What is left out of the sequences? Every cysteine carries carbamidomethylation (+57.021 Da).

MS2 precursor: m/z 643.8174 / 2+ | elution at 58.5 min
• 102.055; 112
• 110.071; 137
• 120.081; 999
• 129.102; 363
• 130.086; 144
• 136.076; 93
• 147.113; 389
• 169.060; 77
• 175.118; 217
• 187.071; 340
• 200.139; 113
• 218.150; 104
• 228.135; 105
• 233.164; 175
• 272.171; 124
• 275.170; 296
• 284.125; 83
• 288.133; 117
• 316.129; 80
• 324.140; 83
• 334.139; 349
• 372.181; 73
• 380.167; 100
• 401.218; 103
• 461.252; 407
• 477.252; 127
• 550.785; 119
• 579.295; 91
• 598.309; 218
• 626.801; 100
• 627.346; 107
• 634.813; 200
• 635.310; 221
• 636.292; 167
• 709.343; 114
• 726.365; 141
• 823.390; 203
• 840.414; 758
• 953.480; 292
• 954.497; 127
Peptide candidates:
1) EGFINQHWGAK (confidence 99%)
Modified residues: none | Elemental formula: C59H83N17O16 | Theoretical neutral mass: 1285.6204 Da | Explained intensity: 77% | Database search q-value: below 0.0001 | Species: Bacillus atrophaeus | Measured neutral mass: 1285.620 Da | Order not shown by the fragments: none
Marked peaks:
* 102.055 = a1
* 110.071 = imm H
* 120.081 = imm F
* 129.102 = y1-H2O
* 130.086 = y1-NH3
* 147.113 = y1
* 169.060 = b2-H2O
* 187.071 = b2
* 200.139 = y2-H2O
* 218.150 = y2
* 228.135 = internal IN
* 275.170 = y3
* 316.129 = b3-H2O
* 334.139 = b3
* 380.167 = internal NQH
* 461.252 = y4
* 477.252 = y8(2+)
* 550.785 = y9(2+)
* 579.295 = y10(2+)
* 598.309 = y5
* 634.813 = precursor-H2O(2+)
* 635.310 = precursor-NH3(2+)
* 709.343 = y6-NH3
* 726.365 = y6
* 823.390 = y7-NH3
* 840.414 = y7

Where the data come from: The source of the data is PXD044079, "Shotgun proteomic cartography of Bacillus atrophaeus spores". The sample is from Bacillus atrophaeus ATCC 9372. Sample details: strain: ATCC 9372; material: spores; extract: SDS-PAGE single band, trypsin digest. The peptides come from proteins digested with trypsin. The instrument used was Q Exactive HF.